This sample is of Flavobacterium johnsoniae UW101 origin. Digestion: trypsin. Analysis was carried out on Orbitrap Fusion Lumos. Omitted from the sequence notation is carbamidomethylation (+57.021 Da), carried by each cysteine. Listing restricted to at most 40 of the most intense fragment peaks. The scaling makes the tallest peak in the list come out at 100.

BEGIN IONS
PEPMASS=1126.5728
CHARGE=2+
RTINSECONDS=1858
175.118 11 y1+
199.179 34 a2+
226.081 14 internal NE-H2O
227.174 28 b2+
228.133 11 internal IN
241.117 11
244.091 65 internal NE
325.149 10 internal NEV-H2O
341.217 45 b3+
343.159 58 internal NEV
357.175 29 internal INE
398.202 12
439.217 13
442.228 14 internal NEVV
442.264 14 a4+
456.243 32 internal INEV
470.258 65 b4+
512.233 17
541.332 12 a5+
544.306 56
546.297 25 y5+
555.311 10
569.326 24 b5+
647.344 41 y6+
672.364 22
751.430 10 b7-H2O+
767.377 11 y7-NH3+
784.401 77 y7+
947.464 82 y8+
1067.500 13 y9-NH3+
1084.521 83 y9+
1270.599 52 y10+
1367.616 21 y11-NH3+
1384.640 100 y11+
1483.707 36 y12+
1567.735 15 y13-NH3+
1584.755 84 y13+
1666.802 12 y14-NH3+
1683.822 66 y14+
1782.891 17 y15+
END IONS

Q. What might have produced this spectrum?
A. IINEVVTVNWHYHTSGLNR 99%

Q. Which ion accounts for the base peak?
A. The peak at m/z 1384.640 is y11+: the last 11 residues (NWHYHTSGLNR), charge 1+.

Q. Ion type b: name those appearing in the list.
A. b2, b3, b4 and b5.